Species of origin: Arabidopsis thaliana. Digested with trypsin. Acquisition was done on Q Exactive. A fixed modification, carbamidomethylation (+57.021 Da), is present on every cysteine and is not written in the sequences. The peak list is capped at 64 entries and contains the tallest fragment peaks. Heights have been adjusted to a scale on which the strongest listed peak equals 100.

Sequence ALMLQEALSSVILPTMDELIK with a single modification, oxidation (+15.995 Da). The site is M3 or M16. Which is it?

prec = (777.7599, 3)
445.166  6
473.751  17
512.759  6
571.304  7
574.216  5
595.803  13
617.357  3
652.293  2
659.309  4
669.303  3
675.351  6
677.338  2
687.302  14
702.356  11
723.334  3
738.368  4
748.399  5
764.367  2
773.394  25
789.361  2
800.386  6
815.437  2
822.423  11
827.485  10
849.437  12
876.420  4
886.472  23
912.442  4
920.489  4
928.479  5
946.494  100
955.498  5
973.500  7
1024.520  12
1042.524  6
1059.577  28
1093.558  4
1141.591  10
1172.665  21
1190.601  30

b7 at 773.394, y8 at 946.494 and y9 at 1059.577 can be explained by M3 but not by M16. The modification resides on M3; written in full, ALM[+15.9949]LQEALSSVILPTMDELIK.

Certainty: 0.99
Annotated peaks:
617.357 → y5
748.399 → y6
849.437 → y7
946.494 → y8
473.751 → y8^2
1059.577 → y9
1172.665 → y10
702.356 → b6
773.394 → b7
886.472 → b8
973.500 → b9
928.479 → y8-H2O
955.498 → b9-H2O
1042.524 → b10-H2O
1141.591 → b11-H2O
574.216 → int(PTMDE)
687.302 → int(PTMDEL)